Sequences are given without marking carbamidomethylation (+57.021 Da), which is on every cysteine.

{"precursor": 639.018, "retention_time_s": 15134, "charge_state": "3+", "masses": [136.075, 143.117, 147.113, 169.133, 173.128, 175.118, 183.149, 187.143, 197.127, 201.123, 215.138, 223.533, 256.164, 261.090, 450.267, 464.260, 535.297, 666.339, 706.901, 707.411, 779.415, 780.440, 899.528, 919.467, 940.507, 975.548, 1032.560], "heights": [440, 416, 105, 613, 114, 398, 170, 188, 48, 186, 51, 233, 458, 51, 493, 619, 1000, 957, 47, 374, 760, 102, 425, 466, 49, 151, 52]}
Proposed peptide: AALVTLQDAGPVLMAFAAR
Assignment confidence: good
PTMs: none; Formula: C86H143N23O24S; Calculated monoisotopic mass: 1914.0397 Da; Intensity explained: 63%; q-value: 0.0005; Neutral mass: 1914.032 Da; Residues whose order the peaks leave open: A1-L3, V4-A9, P11-V12, F16-A18
Assignments: 175.118 is y1, 464.260 is y4, 535.297 is y5, 666.339 is y6, 779.415 is y7, 975.548 is y9, 1032.560 is y10, 256.164 is b3, 940.507 is b10, 169.133 is internal-PV-CO, 173.128 is internal-VT-CO, 187.143 is internal-TL-CO, 197.127 is internal-PV, 201.123 is internal-VT, 215.138 is internal-TL

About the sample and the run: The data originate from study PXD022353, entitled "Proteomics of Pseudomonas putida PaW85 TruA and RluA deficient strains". Biological source: Pseudomonas putida KT2440. Experimental condition: strain: PaW85 (KT2440 isogenic); material: whole cells; genotype: wild type; medium: M9 glucose + casamino acids; time: mid-log phase. enzyme=trypsin. Instrument for these spectra: LTQ Orbitrap XL.